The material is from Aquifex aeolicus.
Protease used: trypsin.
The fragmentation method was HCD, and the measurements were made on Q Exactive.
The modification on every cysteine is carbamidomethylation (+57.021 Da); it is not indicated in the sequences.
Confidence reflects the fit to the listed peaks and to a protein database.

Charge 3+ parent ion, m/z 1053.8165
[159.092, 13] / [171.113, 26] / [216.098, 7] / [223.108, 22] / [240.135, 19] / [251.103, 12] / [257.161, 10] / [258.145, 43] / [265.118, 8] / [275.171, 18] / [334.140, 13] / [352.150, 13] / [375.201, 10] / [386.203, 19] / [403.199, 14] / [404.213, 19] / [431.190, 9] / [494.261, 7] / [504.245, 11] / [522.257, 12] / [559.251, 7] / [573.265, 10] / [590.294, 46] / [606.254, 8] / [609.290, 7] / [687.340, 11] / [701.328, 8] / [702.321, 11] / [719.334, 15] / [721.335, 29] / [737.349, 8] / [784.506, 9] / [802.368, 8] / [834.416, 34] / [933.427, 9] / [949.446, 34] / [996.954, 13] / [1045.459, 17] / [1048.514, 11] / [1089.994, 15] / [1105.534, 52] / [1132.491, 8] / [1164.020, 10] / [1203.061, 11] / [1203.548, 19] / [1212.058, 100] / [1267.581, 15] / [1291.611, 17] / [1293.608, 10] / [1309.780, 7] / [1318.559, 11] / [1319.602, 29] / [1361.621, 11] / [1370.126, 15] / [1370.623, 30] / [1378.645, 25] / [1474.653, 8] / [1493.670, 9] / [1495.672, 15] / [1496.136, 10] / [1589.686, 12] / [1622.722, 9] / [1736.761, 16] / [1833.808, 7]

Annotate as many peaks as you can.
275.171 y2; 404.213 y3; 590.294 y4; 721.335 y5; 834.416 y6; 949.446 y7; 1048.514 y8; 1105.534 y9; 1291.611 y10; 1378.645 y11; 1493.670 y12; 1736.761 y14; 996.954 y17(2+); 1089.994 y19(2+); 1212.058 y21(2+); 1319.602 y23(2+); 1370.126 y24(2+); 171.113 b2; 258.145 b3; 522.257 b5; 609.290 b6; 737.349 b7; 257.161 y2-H2O; 386.203 y3-H2O; 573.265 y4-NH3; 1361.621 y11-NH3; 802.368 y13-H2O(2+); 1203.061 y21-H2O(2+); 1203.548 y21-NH3(2+); 1267.581 y22-NH3(2+); 240.135 b3-H2O; 403.199 b4-H2O; 504.245 b5-H2O; 719.334 b7-H2O; 494.261 a5; 216.098 int SQ; 223.108 int SY-CO; 251.103 int SY; 265.118 int YT; 334.140 int FGE; 352.150 int SYT; 431.190 int PFGE; 559.251 int PFGEGA; 159.092 imm W; 1370.623 y24(2+) M+1

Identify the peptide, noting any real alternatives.
GLSYTSQPFGEGAKDQDSWGVDLMWEQK (confidence 0.99)

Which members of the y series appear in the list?
y2, y3, y4, y5, y6, y7, y8, y9, y10, y11, y12, y14, y17, y19, y21, y23 and y24.

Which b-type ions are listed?
b2, b3, b5, b6 and b7.

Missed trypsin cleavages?
Missed cleavage count: 1; located after K14.

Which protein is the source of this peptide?
Porin (aq_1862, O67714), residues 242 to 269.